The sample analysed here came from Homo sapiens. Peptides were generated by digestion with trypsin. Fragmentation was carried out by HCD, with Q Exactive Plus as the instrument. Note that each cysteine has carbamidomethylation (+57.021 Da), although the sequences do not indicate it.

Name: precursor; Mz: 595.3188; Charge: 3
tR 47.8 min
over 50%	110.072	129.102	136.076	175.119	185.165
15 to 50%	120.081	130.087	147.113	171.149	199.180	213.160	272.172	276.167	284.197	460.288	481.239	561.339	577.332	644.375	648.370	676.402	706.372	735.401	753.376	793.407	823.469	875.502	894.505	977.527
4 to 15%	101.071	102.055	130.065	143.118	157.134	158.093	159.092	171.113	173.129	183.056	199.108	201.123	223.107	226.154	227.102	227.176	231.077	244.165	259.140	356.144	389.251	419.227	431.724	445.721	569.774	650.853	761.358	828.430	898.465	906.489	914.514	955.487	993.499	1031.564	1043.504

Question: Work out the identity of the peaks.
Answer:
175.119 y1
276.167 y2
389.251 y3
577.332 y5
676.402 y6
823.469 y7
894.505 y8
1031.564 y9
650.853 y12++
828.430 y15++
226.154 b2
753.376 b7
445.721 b8++
481.239 b9++
158.093 y1-NH3
259.140 y2-NH3
706.372 y13-H2O++
356.144 internal PEE
102.055 immonium E
110.072 immonium H
120.081 immonium F

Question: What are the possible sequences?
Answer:
1. KPEEPTAHAFVSTLTR - high, 99%

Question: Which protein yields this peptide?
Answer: Fatty acid synthase (FASN, P49327), residues 1523 to 1538.

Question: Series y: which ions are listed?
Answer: y1, y2, y3, y5, y6, y7, y8, y9, y12 and y15.

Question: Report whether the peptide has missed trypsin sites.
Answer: No.